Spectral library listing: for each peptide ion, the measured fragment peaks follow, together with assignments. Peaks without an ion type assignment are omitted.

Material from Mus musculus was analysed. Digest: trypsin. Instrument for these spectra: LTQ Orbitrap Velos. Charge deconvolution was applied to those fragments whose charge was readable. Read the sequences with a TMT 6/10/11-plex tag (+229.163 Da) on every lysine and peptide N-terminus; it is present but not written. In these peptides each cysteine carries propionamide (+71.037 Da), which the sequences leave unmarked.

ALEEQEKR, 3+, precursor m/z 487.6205
230.171   100 "cleaved tag"
175.119   84 "y1"
543.342   72 "b3"
672.376   65 "b4"
102.055   59 "immonium E"
532.378   59 "y2"
789.479   47 "y4"
929.477   42 "b6"
918.519   41 "y5"
414.293   39 "b2"
301.210   27 "b1"
515.349   26 "y2-NH3"
800.440   20 "b5"
580.827   20 "y7 2+"
158.093   19 "y1-NH3"
112.087   16 "immonium R-NH3"
101.071   16 "immonium Q"
273.215   10 "a1"
Certainty: very strong

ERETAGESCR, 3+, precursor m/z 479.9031
1437.698   100 "precursor"
622.263   9 "y5"
693.295   5 "y6"
501.758   4 "b7 2+"
175.119   4 "y1"
436.199   4 "y3"
102.055   3 "immonium E"
1089.543   3 "b8"
322.683   2 "b3 2+"
794.347   2 "y7"
258.161   2 "b2 2+"
158.093   2 "y1-NH3"
112.087   2 "immonium R-NH3"
627.330   2 "b3-NH3"
498.289   1 "b2-NH3"
Certainty: very strong

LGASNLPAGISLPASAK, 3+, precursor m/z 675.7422
702.448   100 "y5"
785.487   57 "b6"
351.726   15 "y5 2+"
672.400   15 "b5"
1010.594   14 "b9"
226.123   12 "PAG internal"
605.387   10 "y4"
1323.797   8 "b12"
169.101   7 "PA internal"
534.351   7 "y3"
1192.703   6 "b11-H2O"
902.549   6 "y7"
376.283   6 "y1"
141.104   5 "PA-CO internal"
Certainty: very strong